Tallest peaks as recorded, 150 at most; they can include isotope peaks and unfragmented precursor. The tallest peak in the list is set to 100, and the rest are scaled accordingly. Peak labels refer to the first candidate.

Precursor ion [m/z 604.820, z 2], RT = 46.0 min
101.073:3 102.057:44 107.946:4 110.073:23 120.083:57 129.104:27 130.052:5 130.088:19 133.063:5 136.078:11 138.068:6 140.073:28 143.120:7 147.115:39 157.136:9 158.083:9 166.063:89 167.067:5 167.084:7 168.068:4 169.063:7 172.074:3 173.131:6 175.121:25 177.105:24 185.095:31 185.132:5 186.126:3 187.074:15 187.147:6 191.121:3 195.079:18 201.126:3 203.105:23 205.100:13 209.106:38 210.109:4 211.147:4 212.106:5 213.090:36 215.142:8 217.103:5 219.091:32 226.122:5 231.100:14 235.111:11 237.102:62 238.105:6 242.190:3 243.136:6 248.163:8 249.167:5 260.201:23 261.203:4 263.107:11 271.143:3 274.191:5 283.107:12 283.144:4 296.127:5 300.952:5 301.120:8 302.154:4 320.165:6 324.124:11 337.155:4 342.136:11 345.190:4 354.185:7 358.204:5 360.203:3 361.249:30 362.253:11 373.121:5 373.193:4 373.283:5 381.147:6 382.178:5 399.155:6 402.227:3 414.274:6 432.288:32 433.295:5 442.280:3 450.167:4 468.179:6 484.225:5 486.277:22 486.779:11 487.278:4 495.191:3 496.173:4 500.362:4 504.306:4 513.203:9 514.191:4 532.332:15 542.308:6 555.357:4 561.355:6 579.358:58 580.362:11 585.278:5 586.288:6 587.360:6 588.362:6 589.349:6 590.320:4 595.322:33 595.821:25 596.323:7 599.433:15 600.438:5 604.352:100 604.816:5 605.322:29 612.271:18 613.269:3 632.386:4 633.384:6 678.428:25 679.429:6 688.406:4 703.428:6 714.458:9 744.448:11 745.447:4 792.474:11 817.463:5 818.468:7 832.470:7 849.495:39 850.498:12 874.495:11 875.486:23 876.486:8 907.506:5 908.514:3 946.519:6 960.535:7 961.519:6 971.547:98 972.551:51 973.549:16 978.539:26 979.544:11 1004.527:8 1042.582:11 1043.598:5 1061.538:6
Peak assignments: 147.115 [y1], 260.201 [y2], 361.249 [y3], 432.288 [y4], 579.358 [y5], 678.428 [y6], 792.474 [y7], 849.495 [y8], 978.539 [y9], 231.100 [b2], 129.104 [y1-H2O], 130.088 [y1-NH3], 242.190 [y2-H2O], 414.274 [y4-H2O], 832.470 [y8-NH3], 960.535 [y9-H2O], 961.519 [y9-NH3], 213.090 [b2-H2O], 342.136 [b3-H2O], 399.155 [b4-H2O], 513.203 [b5-H2O], 612.271 [b6-H2O], 102.057 [a1], 203.105 [a2], 604.816 [p²⁺], 271.143 [internal GNV], 283.107 [internal EGN-H2O], 301.120 [internal EGN], 302.154 [internal FAT-H2O], 320.165 [internal FAT], 120.083 [immonium F], 261.203 [y2+i], 362.253 [y3+i], 433.295 [y4+i], 580.362 [y5+i], 613.269 [b6-H2O+i], 679.429 [y6+i], 850.498 [y8+i], 979.544 [y9+i]
Call: ETEGNVFATLK (99%)
PTMs: none
Chemical formula: C53H85N13O19
Order taken from the database: E1-T2

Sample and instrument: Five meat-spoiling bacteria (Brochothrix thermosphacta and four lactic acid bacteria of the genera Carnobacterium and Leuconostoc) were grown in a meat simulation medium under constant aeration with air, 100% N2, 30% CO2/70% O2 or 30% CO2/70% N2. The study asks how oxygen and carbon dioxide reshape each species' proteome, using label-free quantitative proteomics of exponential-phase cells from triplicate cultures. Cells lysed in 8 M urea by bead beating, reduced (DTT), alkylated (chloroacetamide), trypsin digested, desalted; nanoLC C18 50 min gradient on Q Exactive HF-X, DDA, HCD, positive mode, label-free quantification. Experimental condition: material: bacterial cells; medium: meat simulation medium; time: exponential growth phase. Proteolysis: trypsin. Instrument used: Q Exactive HF-X. Fragmentation used: HCD.